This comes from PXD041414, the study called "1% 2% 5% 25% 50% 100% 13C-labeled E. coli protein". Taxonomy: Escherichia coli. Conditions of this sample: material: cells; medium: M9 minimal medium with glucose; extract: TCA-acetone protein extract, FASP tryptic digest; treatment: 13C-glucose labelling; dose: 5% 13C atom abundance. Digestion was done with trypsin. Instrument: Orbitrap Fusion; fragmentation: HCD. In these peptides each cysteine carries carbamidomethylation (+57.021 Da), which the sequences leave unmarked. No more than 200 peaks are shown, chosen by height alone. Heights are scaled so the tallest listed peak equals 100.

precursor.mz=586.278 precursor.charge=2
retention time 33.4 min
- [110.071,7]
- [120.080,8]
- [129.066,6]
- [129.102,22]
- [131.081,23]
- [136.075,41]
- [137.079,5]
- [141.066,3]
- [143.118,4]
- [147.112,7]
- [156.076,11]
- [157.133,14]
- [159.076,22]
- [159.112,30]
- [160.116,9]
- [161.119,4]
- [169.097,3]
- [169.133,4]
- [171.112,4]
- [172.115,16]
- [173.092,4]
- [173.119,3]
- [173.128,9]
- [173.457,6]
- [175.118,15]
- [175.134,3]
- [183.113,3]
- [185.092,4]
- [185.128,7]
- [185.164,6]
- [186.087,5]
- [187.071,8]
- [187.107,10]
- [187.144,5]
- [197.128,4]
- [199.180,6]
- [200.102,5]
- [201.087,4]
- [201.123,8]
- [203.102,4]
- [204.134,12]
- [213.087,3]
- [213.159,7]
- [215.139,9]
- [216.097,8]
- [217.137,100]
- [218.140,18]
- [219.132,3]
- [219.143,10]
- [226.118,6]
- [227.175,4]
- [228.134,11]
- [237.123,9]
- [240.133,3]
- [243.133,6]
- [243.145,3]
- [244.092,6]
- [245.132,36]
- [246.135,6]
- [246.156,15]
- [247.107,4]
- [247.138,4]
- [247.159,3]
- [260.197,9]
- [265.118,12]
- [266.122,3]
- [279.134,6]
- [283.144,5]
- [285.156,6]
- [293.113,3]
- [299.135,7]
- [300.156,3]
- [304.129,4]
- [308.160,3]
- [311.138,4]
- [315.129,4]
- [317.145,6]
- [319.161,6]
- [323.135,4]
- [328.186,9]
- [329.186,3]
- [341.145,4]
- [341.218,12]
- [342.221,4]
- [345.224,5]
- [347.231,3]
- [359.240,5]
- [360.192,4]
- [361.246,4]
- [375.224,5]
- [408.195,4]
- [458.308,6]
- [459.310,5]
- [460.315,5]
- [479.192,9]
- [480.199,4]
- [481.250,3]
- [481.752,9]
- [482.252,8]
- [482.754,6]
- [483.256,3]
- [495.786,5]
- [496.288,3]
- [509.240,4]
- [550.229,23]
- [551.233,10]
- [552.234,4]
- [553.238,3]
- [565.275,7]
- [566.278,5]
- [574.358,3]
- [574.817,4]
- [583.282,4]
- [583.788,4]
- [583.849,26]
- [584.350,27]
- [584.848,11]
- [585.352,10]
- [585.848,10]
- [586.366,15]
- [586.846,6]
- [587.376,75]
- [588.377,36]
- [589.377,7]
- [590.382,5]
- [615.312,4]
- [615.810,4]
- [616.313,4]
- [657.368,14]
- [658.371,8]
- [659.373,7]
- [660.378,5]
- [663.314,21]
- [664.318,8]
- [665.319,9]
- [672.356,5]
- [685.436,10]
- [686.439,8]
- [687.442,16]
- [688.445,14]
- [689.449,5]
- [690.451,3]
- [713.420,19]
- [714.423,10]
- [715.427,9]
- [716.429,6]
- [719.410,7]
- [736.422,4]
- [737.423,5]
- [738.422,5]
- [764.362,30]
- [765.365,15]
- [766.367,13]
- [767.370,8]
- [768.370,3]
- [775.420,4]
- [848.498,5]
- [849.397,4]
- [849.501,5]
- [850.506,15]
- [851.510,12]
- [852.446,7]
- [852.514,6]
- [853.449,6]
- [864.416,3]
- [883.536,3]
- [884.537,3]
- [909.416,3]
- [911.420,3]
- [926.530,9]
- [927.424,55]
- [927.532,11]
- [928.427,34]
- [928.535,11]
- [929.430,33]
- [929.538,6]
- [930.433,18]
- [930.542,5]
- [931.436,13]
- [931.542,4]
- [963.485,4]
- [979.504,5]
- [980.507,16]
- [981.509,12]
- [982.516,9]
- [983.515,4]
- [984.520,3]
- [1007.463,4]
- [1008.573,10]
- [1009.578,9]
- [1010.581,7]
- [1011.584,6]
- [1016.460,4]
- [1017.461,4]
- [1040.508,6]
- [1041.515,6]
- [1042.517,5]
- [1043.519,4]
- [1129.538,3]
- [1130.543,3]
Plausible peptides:
- MLYTLACDGK [confident]
Mods: only the fixed ones
Elemental formula: C50H82N12O16S2
Monoisotopic mass: 1170.5413 Da
Share of listed intensity explained: 32%
Backbone bonds with an ion: 9 of 9
Protein match: Lysine-specific permease LysP (lysP, P25737)
Protein positions: 322-331
Interpreted peaks: {"129.102": "y1-H2O+", "136.075": "imm(Y)", "137.079": "imm(Y) isotope", "147.112": "y1+", "187.107": "y2-NH3+", "204.134": "y2+", "217.137": "a2+", "218.140": "a2+ isotope", "245.132": "b2+", "246.135": "b2+ isotope", "319.161": "y3+", "408.195": "b3+", "479.192": "y4+", "480.199": "y4+ isotope", "481.250": "a4+", "509.240": "b4+", "550.229": "y5+", "551.233": "y5+ isotope", "552.234": "y5+ 2nd isotope", "553.238": "y5+ 3rd isotope", "663.314": "y6+", "664.318": "y6+ isotope", "764.362": "y7+", "765.365": "y7+ isotope", "766.367": "y7+ 2nd isotope", "767.370": "y7+ 3rd isotope", "909.416": "y8-H2O+", "927.424": "y8+", "928.427": "y8+ isotope", "929.430": "y8+ 2nd isotope", "930.433": "y8+ 3rd isotope", "1040.508": "y9+", "1041.515": "y9+ isotope", "1042.517": "y9+ 2nd isotope", "1043.519": "y9+ 3rd isotope"}